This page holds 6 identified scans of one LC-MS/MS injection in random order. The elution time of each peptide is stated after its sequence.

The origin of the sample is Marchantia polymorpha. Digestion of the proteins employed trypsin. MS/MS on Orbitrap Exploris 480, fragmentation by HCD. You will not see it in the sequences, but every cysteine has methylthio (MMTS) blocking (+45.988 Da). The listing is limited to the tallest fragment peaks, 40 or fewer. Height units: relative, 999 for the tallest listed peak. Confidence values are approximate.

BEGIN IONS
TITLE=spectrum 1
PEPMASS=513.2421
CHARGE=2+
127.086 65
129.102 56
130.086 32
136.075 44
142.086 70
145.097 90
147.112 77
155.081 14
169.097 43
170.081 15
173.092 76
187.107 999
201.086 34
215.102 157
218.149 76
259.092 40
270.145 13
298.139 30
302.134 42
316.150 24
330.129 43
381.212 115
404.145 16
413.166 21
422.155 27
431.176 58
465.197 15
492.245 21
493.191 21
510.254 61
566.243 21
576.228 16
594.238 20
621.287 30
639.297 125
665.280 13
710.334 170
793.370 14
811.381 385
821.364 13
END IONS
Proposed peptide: DVTAEEYAK
Assignment confidence: near certain
Interpreted peaks: 187.107: a2; 811.381: y7; 710.334: y6; 215.102: b2; 639.297: y5; 381.212: y3; 145.097: int(TA-CO); 147.112: y1; 218.149: y2; 173.092: int(TA); 510.254: y4; 431.176: int(TAEE); 129.102: y1-H2O; 136.075: immonium Y; 330.129: int(AEE); 302.134: int(TAE); 259.092: int(EE); 201.086: int(AE); 130.086: y1-NH3; 621.287: y5-H2O; 298.139: b3-H2O; 422.155: int(EEY); 316.150: b3; 493.191: int(AEEY); 492.245: y4-H2O; 404.145: int(EEY-H2O); 793.370: y7-H2O; 155.081: int(TA-H2O)
Recorded at 40.7 min

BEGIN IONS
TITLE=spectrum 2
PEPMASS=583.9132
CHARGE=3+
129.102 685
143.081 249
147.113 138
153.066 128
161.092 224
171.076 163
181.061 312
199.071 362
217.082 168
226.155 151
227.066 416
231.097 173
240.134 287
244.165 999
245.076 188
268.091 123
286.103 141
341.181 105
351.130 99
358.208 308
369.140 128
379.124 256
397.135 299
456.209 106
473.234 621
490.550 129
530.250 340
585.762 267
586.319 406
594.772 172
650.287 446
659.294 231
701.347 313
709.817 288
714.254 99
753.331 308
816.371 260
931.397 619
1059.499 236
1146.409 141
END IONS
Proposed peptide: EDSTEEKDDDIDNPK
Assignment confidence: near certain
Interpreted peaks: 244.165: y2; 129.102: y1-H2O; 473.234: y4; 931.397: y8; 650.287: y11-H2O++; 227.066: b2-H2O; 586.319: y5; 530.250: y9++; 701.347: y6; 358.208: y3; 753.331: y13++; 709.817: y12++; 585.762: y10-H2O++; 816.371: y7; 1059.499: y9; 659.294: y11++; 245.076: b2; 231.097: int(TE); 594.772: y10++; 217.082: a2; 226.155: y2-H2O; 1146.409: b10-H2O; 147.113: y1; 456.209: y4-NH3; 341.181: y3-NH3
Recorded at 26.5 min

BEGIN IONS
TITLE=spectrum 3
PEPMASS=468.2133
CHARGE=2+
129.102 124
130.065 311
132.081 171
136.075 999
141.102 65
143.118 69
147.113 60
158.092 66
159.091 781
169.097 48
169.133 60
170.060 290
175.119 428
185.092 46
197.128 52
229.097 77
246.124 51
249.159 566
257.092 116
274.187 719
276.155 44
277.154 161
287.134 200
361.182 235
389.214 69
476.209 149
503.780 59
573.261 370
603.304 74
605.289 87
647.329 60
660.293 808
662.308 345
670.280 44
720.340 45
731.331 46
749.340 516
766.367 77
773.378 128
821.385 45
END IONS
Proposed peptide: WSGSEDVR
Assignment confidence: near certain
Interpreted peaks: 159.091: immonium W; 274.187: y2; 749.340: y7; 175.119: y1; 662.308: y6; 605.289: y5; 389.214: y3; 158.092: y1-NH3; 246.124: a2; 731.331: y7-H2O
Recorded at 34.9 min

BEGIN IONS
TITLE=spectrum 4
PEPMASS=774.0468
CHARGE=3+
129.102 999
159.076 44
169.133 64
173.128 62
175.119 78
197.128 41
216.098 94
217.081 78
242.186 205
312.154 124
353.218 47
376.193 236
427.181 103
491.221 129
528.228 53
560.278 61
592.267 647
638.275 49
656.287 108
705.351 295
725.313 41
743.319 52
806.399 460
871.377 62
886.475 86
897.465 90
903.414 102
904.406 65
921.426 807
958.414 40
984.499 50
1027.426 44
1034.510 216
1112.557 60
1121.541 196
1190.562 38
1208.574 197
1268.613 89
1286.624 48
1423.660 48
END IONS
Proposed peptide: LKPVDDTQSQSSIDTITDNSR
Assignment confidence: near certain
Interpreted peaks: 921.426: y8; 592.267: y5; 806.399: y7; 705.351: y6; 376.193: y3; 1034.510: y9; 242.186: b2; 1208.574: y11; 1121.541: y10; 491.221: y4; 312.154: int(PVD); 656.287: int(PVDDTQ); 427.181: int(PVDD); 903.414: y8-H2O; 216.098: int(QS); 897.465: b8; 1268.613: b12-H2O; 217.081: int(DT); 175.119: y1; 904.406: y8-NH3; 169.133: int(PV-CO); 1112.557: b10; 528.228: int(PVDDT); 984.499: b9; 1423.660: y13; 1286.624: b12; 197.128: int(PV); 1190.562: y11-H2O
Recorded at 58.6 min

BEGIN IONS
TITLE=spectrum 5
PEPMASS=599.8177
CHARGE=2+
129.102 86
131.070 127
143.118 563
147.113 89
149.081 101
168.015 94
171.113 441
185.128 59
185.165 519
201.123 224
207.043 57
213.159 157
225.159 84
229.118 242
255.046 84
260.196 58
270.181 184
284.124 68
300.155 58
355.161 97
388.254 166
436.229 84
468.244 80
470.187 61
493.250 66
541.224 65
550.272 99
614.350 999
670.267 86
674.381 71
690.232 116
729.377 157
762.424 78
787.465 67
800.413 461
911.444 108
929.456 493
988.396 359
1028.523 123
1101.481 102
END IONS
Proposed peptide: GLVEADPEGALK
Assignment confidence: near certain
Interpreted peaks: 614.350: y6; 143.118: a2; 185.165: int(LV-CO); 929.456: y9; 800.413: y8; 171.113: b2; 229.118: int(VE); 201.123: int(VE-CO); 270.181: b3; 388.254: y4; 213.159: int(LV); 729.377: y7; 1028.523: y10; 911.444: y9-H2O; 355.161: int(PEGA); 147.113: y1; 129.102: y1-H2O; 468.244: int(PEGAL); 284.124: int(ADP); 185.128: int(AL); 260.196: y2; 300.155: int(VEA)
Recorded at 65.0 min

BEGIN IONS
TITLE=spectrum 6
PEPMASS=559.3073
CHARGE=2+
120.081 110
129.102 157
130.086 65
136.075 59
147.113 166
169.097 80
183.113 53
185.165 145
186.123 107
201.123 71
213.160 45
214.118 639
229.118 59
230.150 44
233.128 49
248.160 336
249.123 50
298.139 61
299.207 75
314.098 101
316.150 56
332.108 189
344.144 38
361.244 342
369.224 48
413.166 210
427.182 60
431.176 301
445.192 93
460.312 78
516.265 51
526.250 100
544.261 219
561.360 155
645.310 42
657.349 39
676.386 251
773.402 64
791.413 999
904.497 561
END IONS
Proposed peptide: GGVIDDTVITK
Assignment confidence: near certain
Interpreted peaks: 791.413: y7; 214.118: b3; 904.497: y8; 361.244: y3; 248.160: y2; 431.176: int(DDTV); 676.386: y6; 332.108: int(DDT); 147.113: y1; 129.102: y1-H2O; 561.360: y5; 185.165: int(VI-CO); 186.123: a3; 314.098: int(DDT-H2O); 445.192: int(IDDT); 460.312: y4; 201.123: int(TV); 130.086: y1-NH3; 773.402: y7-H2O; 298.139: int(DTV-H2O); 229.118: int(ID); 316.150: int(DTV); 183.113: int(TV-H2O); 213.160: int(VI); 230.150: y2-H2O; 344.144: int(IDD)
Recorded at 60.5 min